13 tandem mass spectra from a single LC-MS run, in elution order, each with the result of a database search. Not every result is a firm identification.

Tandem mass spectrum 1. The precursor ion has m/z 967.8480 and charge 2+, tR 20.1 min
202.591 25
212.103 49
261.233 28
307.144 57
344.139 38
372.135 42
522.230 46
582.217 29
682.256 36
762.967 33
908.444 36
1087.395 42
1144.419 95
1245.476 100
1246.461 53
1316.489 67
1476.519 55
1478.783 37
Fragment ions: y(2) +C[+57.0215]K (307.144) | y(5) +AGS (522.230) | y(6) +C[+57.0215] (682.256) | y(10) (1087.395) | y(11) +G (1144.419) | y(12) +T (1245.476) | y(13) +A (1316.489) | y(14) +C[+57.0215] (1476.519) | b(2) +PN (212.103) | b(3) +C[+57.0215] (372.135) | a(3) (344.139)
Sequences that fit: {"PNC[+57.0215]SC[+57.0215]ATGGSC[+57.0215]TC[+57.0215]AGSC[+57.0215]K": 0.99}
Taxon: Homo sapiens

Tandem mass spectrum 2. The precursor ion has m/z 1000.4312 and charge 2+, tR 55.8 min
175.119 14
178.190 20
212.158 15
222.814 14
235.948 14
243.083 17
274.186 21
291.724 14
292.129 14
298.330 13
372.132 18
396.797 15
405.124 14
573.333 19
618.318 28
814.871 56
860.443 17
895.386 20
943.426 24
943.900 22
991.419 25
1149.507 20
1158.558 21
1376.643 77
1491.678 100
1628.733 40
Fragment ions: y(1) +R (175.119) | y(2) +V (274.186) | y(5) +SQE (618.318) | y(7) +EI (860.443) | y(9) +C[+57.0215]E (1149.507) | y(12) +GGL (1376.643) | y(13) +N[+0.9840] (1491.678) | y(14) +H (1628.733) | y(14)++ (814.871) | b(3) +NPC[+57.0215] (372.132) | precursor-H2O++ (991.419)
Sequences that fit: {"NPC[+57.0215]HN[+0.9840]GGLC[+57.0215]EEISQEVR": 0.99}
Taxon: Homo sapiens

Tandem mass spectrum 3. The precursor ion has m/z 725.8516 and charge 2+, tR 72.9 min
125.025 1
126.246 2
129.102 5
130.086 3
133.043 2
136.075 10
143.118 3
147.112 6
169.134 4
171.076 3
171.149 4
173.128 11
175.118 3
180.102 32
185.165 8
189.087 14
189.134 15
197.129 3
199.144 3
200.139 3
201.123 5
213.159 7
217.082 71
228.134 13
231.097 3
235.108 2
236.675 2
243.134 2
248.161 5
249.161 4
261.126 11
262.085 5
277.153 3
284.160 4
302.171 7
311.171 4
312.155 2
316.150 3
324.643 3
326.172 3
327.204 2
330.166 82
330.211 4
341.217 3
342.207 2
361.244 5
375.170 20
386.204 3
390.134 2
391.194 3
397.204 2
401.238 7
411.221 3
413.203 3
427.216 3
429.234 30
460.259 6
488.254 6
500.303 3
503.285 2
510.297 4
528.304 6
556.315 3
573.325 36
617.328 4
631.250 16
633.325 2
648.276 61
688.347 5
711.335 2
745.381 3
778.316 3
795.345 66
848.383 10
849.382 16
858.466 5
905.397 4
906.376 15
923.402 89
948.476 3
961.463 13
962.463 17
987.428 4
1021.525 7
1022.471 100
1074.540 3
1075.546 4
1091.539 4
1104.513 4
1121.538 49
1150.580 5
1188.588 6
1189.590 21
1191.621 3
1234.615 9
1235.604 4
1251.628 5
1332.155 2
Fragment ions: y(1) +R[+14.0157] (189.134) | y(3) +SD (391.194) | y(5) +PC[+57.0215] (648.276) | y(6) +F (795.345) | y(7) +Q (923.402) | y(8) +V (1022.471) | y(9) +V (1121.538) | y(10) +I (1234.615) | b(2) +SE (217.082) | b(3) +I (330.166) | b(4) +V (429.234) | b(5) +V (528.304) | y(5)-NH3 (631.250) | y(6)-NH3 (778.316) | y(7)-H2O (905.397) | y(7)-NH3 (906.376) | y(9)-NH3 (1104.513) | b(3)-H2O (312.155) | b(4)-H2O (411.221) | b(5)-H2O (510.297) | a(2) (189.087) | a(3) (302.171) | a(4) (401.238) | internal VV-CO (171.149) | internal IV-CO (185.165) | internal VV (199.144) | internal VQ-CO (200.139) | internal IV (213.159) | internal VQ (228.134) | internal EI (243.134) | internal VVQ (327.204) | imm. C(cam) (133.043)
Sequences that fit: {"SEIVVQFPC[+57.0215]SDR[+14.0157]": 0.80, "SEIVVQFPC[+57.0215]SD[+14.0157]R": 0.10}
The peaks do not settle the modification site.
Taxon: Homo sapiens

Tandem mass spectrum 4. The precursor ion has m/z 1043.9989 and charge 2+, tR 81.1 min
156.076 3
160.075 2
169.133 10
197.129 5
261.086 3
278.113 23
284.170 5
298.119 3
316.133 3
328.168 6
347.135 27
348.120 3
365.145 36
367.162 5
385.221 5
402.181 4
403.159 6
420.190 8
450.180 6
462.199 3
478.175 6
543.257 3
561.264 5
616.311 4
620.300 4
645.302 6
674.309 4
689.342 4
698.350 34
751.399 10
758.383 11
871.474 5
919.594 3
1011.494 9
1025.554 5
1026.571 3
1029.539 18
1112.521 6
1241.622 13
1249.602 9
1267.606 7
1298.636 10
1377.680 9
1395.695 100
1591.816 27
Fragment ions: y(2) +HK (284.170) | y(3) +T (385.221) | y(5) +ME (645.302) | y(6) +L (758.383) | y(7) +I (871.474) | y(9) +GT (1029.539) | y(11) +PN[+0.9840] (1241.622) | y(12) +G (1298.636) | y(13) +P (1395.695) | y(13)++ (698.350) | y(15) +PV (1591.816) | b(2) +YN (278.113) | b(3) +S (365.145) | y(13)-H2O (1377.680) | y(13)-H2O++ (689.342) | b(2)-NH3 (261.086) | b(3)-H2O (347.135) | b(3)-NH3 (348.120) | b(4)-H2O (478.175) | internal PV-CO (169.133) | internal PV (197.129) | internal SMP (316.133) | internal MPV (328.168) | internal PGPN[+0.9840] (367.162)
Sequences that fit: {"YNSMPVPGPN[+0.9840]GTILMETHK": 0.98}
Taxon: Homo sapiens

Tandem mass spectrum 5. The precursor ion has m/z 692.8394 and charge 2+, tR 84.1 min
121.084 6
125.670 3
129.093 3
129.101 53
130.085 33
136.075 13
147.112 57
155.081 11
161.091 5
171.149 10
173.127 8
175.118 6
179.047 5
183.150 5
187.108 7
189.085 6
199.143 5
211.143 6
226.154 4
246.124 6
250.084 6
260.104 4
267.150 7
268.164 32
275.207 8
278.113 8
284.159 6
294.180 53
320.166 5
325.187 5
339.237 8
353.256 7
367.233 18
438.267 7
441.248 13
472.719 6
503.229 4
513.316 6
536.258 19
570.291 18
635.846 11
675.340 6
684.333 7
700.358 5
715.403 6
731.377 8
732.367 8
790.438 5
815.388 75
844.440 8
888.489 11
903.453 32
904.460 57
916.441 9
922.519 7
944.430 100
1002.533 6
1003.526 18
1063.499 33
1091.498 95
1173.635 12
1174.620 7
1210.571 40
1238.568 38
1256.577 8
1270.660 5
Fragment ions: y(1) +K (147.112) | y(2) +F (294.180) | y(3) +F (441.248) | y(4) +E (570.291) | y(8)++ (536.258) | b(2) +VV (199.143) | b(6) (700.358) | b(7) +D (815.388) | b(8) +E (944.430) | b(8)++ (472.719) | b(9) +F (1091.498) | b(10) +F (1238.568) | y(1)-H2O (129.101) | y(1)-NH3 (130.085) | a(2) (171.149) | a(8) (916.441) | a(9) (1063.499) | a(10) (1210.571) | precursor-NH3++ (684.333)
Sequences that fit: {"VVDRETDEFFK": 0.99}
Taxon: Homo sapiens

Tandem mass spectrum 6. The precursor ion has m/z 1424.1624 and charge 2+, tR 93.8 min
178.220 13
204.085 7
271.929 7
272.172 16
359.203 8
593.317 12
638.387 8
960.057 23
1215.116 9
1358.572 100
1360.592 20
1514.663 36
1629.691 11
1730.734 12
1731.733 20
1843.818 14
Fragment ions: y(2) +PR (272.172) | y(3) +S (359.203) | y(5) +PH (593.317) | y(11) (1358.572) | y(13) +GV (1514.663) | y(14) +D (1629.691) | y(15) +T (1730.734) | y(16) +L (1843.818) | y(15) 13C (1731.733)
Sequences that fit: {"IQSNVEGLYLTDGVPFSC[+57.0215]C[+57.0215]NPHSPR": 0.90}
Taxon: Homo sapiens

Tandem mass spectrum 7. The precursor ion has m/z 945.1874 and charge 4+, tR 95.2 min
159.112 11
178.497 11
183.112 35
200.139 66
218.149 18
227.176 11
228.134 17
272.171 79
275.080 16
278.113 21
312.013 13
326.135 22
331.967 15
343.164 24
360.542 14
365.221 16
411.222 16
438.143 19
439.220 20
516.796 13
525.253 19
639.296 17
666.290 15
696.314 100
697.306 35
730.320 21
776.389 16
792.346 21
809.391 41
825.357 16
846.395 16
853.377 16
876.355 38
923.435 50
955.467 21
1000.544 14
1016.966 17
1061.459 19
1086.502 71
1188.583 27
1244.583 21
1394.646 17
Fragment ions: y(4) (525.253) | y(5) +N (639.296) | y(6) +G (696.314) | y(7) +I (809.391) | y(8) +N (923.435) | y(9) +Y (1086.502) | b(2) +QV (228.134) | b(3) +D (343.164) | b(6) +LC[+57.0215]N (730.320) | b(3)-NH3 (326.135) | b(4)-NH3 (439.220) | b(7)-NH3 (876.355) | b(9)-H2O (1061.459) | a(2) (200.139) | internal C[+57.0215]N (275.080) | internal NY (278.113) | internal C[+57.0215]NY (438.143)
Sequences that fit: {"QVDLC[+57.0215]NYVSVNGATAHPHIENDGTVYNIGNC[+71.0371]FGK": 0.40, "something unlisted": 0.60}

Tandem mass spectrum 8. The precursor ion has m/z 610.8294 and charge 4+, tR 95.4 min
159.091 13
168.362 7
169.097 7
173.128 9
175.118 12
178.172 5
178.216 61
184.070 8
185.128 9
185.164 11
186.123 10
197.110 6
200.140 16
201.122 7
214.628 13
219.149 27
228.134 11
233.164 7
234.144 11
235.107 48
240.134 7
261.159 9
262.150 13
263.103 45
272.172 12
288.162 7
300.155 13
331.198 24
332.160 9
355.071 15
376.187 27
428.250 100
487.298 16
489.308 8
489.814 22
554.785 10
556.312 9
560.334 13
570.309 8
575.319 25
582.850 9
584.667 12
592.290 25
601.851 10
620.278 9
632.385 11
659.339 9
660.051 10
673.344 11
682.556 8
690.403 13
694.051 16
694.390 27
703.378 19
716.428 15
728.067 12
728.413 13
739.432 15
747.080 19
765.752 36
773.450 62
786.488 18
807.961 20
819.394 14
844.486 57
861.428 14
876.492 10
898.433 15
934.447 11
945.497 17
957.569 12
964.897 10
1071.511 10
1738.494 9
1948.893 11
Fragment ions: y(1) +R (175.118) | y(2) +P (272.172) | y(8)++ (489.814) | y(9)++ +W (582.850) | y(10)++ +V (632.385) | y(12)++ +VD (739.432) | y(13)++ +H (807.961) | y(14)++ +H (876.492) | y(14)+++ (584.667) | y(17)+++ +SQL (694.051) | y(20)+++ +GGT (765.752) | b(3)-H2O (184.070) | imm. W (159.091) | y(17)+++ 13C (694.390)
Sequences that fit: {"GSGGTSQLHHVDVWPLNLLRPR as its M+1 isotope": 0.90}
Taxon: Homo sapiens

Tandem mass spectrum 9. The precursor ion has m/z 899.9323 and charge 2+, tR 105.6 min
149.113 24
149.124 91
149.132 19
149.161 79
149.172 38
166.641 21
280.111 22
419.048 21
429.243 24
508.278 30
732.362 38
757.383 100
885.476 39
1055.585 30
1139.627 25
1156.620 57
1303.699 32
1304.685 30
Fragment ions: y(6) (757.383) | y(7) +K (885.476) | y(9) +GL (1055.585) | y(10) +T (1156.620) | y(11) +F (1303.699) | y(12)++ +C[+57.0215] (732.362)
Sequences that fit: {"GMFC[+57.0215]FTGLKPEQVER": 0.90}
Taxon: Homo sapiens

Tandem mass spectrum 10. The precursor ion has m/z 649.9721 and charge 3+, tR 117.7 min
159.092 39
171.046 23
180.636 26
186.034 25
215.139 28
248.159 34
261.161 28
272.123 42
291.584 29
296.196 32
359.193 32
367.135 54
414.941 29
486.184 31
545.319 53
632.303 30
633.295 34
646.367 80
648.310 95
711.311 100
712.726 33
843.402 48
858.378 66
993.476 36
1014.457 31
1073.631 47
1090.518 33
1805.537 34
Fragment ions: y(4) (545.319) | y(5) +T (646.367) | y(8) +SEM (993.476) | b(5) (711.311) | b(6) +F (858.378) | imm. W (159.092)
Sequences that fit: {"YRDFEFPSEMTGIWR[+14.0157]": 0.35, "something unlisted": 0.65}

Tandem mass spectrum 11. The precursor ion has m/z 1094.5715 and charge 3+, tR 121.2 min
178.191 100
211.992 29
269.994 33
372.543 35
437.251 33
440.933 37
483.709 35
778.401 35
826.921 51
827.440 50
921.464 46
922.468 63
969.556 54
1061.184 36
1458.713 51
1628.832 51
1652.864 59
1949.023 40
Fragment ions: y(8) (969.556) | y(13) (1458.713) | y(14)++ +P (778.401) | y(15) +P (1652.864) | y(15)++ (826.921) | b(15) (1628.832)
Sequences that fit: {"KGVPIIFADELDDSKPPPSSSMPLILQEEK as its M+1 isotope": 0.60, "something unlisted": 0.40}

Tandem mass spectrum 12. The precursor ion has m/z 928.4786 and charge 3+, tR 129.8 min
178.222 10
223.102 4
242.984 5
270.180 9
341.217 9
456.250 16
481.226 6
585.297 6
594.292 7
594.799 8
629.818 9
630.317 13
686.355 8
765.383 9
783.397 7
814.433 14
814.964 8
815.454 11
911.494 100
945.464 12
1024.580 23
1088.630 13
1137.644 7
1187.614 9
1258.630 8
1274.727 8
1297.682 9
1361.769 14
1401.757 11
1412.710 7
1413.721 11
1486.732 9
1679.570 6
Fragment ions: y(7) (814.433) | y(8) +P (911.494) | y(8)++ (456.250) | y(9) +L (1024.580) | y(10) +I (1137.644) | y(11) +C[+57.0215] (1297.682) | y(12) +D (1412.710) | b(10) (945.464) | b(12) +LE (1187.614) | b(12)++ (594.292) | b(13) +A (1258.630) | b(13)++ (629.818) | b(14)++ +L (686.355) | b(15) +D (1486.732) | b(12)-H2O++ (585.297) | b(12)++ 13C (594.799) | b(13)++ 13C (630.317) | y(12) 13C (1413.721)
Sequences that fit: {"KDGNASGTTLLEALDC[+57.0215]ILPPTRPTDK": 0.90}

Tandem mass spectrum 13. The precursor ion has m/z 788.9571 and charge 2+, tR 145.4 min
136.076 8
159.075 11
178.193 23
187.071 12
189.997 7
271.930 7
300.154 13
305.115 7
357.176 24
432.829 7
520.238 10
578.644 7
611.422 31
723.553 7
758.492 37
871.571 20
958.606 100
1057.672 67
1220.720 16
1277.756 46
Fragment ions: y(5) (611.422) | y(6) +F (758.492) | y(7) +L (871.571) | y(8) +S (958.606) | y(9) +V (1057.672) | y(11) +GY (1277.756) | b(2) +DA (187.071) | b(3) +L (300.154) | b(4) +G (357.176) | b(5) +Y (520.238) | a(2) (159.075) | imm. Y (136.076)
Sequences that fit: {"DALGYVSLFPLLLR": 0.99}
Taxon: Homo sapiens

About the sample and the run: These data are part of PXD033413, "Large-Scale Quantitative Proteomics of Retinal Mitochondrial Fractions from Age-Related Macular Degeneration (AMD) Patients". This sample is of Homo sapiens origin. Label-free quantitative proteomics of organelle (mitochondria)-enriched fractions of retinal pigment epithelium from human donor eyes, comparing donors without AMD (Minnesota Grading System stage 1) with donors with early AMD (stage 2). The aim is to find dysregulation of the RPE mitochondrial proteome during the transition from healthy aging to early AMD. Proteins were proteolysed with trypsin. For these measurements the instrument was Orbitrap Fusion Lumos.